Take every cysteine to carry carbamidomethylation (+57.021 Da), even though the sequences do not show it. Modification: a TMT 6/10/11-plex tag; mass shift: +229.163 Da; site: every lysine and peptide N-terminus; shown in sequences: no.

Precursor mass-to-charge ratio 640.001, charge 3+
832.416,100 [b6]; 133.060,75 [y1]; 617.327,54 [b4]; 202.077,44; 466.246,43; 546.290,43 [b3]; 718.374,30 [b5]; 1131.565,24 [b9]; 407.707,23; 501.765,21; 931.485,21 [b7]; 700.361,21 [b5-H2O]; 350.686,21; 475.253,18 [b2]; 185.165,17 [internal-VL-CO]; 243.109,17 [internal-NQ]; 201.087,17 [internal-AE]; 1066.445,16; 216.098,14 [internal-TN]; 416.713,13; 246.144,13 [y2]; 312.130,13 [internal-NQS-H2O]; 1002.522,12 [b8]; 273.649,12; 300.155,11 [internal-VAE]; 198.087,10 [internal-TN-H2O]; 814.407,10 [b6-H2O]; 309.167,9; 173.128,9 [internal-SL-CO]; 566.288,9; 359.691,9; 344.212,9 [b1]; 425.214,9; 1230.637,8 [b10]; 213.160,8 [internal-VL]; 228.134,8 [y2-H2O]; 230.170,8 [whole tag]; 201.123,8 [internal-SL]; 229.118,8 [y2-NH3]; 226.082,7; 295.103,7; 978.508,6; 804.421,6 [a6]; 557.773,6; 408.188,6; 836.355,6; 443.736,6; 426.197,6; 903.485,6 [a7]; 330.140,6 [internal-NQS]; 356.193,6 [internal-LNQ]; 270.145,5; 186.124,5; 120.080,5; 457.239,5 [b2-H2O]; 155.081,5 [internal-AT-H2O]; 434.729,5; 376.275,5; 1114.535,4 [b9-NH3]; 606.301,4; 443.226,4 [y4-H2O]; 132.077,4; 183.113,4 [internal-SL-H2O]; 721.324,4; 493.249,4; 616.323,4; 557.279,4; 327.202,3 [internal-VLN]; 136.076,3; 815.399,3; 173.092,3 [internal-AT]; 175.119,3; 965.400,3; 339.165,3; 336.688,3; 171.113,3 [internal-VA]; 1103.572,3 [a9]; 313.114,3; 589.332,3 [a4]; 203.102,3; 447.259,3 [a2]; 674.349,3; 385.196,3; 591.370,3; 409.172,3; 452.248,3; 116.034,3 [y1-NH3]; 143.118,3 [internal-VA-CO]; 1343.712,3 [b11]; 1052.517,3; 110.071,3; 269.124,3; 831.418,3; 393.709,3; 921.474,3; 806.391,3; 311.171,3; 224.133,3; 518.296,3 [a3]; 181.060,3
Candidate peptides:
#1 NMAATNVAEVLNQSLN, probability 0.99
Matched intensity: 63% | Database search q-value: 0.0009 | Protein match: TonB-dependent receptor (EU348_08880, A0A411DLW0) | Residues: 61-76 | Precursor neutral mass: 1916.981 Da | Specificity: one end was not made by the enzyme | Order not shown by the fragments: N12-S14

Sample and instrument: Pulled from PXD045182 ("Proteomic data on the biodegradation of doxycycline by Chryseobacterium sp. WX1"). Species sampled: Chryseobacterium sp. P567. Sample conditions: strain: WX1; material: cells; time: 24 h; medium: doxycycline degradation medium. The protease used was trypsin. Spectra were acquired by HCD fragmentation; the instrument was Orbitrap Exploris 480.